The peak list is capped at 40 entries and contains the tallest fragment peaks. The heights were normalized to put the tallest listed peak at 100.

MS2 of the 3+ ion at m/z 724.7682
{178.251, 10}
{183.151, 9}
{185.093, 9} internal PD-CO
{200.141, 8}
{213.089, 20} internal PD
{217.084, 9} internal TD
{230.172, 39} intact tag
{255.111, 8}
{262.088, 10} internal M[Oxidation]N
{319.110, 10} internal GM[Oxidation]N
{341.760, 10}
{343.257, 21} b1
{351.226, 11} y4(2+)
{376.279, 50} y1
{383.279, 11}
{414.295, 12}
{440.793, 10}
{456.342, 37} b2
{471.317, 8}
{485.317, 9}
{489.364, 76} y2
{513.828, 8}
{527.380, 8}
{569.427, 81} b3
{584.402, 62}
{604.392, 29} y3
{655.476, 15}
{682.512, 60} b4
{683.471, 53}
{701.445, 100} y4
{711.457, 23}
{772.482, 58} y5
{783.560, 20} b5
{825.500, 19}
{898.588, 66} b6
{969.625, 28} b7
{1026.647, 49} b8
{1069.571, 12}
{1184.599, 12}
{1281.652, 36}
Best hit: [TMT6plex]-LLLITDAGM[Oxidation]NIAPDIK[TMT6plex]
Certainty: confident
Mods: a TMT 6/10/11-plex tag on the N-terminus, oxidation on M9 and a TMT 6/10/11-plex tag on K16
Molecular formula: C92[13C]8H172N20[15N]2O28S
Theoretical neutral mass: 2171.2641 Da
Intensity explained: 70%
Cleavages seen: 13 of 15
Protein: Phosphate butyryltransferase (Dhaf_3543, B8FQA0)
Protein positions: 132-147
Species: Desulfitobacterium hafniense
Order taken from the database: M9-I11

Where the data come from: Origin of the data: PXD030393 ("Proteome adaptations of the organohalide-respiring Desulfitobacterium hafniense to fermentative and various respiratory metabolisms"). The sample was prepared from Desulfitobacterium hafniense DCB-2. The sample: strain: DCB-2; material: cells; extract: OFF-Gel peptide fraction; fraction: 01. Proteolysis: trypsin. Acquisition: HCD on Orbitrap Fusion Lumos.